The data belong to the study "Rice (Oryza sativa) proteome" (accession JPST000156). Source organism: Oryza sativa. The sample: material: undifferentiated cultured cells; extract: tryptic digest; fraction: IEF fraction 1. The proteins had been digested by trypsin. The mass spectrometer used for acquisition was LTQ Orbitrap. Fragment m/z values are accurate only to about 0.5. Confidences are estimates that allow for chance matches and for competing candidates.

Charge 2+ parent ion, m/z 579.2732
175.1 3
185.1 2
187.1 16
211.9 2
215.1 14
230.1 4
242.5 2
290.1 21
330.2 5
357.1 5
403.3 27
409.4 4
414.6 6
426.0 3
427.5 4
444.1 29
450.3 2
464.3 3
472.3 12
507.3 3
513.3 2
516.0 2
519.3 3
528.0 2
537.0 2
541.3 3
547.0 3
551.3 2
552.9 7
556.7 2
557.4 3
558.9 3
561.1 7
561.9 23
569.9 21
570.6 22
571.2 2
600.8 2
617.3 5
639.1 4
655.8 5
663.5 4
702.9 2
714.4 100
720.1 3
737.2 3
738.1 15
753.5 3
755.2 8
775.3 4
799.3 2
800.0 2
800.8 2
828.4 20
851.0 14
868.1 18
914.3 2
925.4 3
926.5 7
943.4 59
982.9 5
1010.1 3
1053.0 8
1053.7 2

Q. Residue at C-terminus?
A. The residue is arginine (R).

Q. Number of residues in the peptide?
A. 10 amino acid residues.

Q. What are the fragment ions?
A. y1 +R = 175.1, y2 +D = 290.1, y3 +I = 403.3, y5 +DV = 617.3, y6 +P = 714.4, y7 +N = 828.4, y8 +D = 943.4, y8^2 = 472.3, b2 +DV = 215.1, b3 +D = 330.2, b4 +N = 444.1, b5 +P = 541.3, b7 +DV = 755.2, y8-18 = 925.4, y8-17 = 926.5, a2 = 187.1

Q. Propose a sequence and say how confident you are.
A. DVDNPDVIDR (confidence 99%)

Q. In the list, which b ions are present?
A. b2, b3, b4, b5 and b7.

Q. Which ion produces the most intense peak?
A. Identity of m/z 714.4: y6 - the last 6 residues (PDVIDR), charge 1+.